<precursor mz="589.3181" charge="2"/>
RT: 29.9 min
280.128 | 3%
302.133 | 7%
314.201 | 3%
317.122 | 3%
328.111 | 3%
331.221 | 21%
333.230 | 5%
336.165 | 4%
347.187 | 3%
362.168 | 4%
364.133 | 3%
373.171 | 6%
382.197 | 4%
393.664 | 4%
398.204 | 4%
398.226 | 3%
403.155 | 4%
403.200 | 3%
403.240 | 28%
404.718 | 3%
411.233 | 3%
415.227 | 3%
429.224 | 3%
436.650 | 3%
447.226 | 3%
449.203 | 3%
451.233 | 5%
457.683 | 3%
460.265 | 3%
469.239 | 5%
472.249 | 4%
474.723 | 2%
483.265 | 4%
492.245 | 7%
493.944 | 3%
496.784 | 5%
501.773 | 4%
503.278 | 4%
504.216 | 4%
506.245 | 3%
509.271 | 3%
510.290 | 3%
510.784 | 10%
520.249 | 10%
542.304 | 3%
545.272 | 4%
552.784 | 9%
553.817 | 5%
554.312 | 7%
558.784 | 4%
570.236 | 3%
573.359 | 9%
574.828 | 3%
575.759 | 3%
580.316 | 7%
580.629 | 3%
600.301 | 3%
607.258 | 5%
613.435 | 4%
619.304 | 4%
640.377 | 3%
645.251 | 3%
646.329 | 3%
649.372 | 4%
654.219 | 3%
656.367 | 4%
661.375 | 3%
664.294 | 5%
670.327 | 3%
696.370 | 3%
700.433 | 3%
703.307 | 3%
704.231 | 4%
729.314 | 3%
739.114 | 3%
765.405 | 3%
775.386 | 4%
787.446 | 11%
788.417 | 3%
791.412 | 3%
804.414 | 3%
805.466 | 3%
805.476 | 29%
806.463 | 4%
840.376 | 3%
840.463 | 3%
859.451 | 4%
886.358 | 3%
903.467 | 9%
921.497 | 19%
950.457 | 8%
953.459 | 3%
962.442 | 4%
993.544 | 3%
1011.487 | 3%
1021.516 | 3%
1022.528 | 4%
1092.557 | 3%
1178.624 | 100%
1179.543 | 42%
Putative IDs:
1) ASVDFVLDRR	good
Calculated monoisotopic mass: 1176.6251 Da
Error: -2.9 ppm
Cleavages seen: 5 of 9
From protein: Dimethylallyltransferase/geranyltranstransferase (CCNA_02150, A0A0H3C9P5)
Residues: 284-293
Order taken from the database: A1-S2, V3-D4, L7-D8
Interpreted peaks: y2 (331.221), y6 (805.466), y6(2+) (403.240), y8(2+) (510.290), b4 (373.171), b5 (520.249), b6 (619.304), y3-17 (429.224), y4-17 (542.304), y5-18 (640.377), y6-18 (787.446), y7-17 (903.467), y8-17(2+) (501.773), a5 (492.245), p-18(2+) (580.316)

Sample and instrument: The sample analysed here came from Caulobacter vibrioides NA1000. The sample: strain: NA1000; medium: PYE. The protease here was trypsin. MS/MS acquired on timsTOF Pro.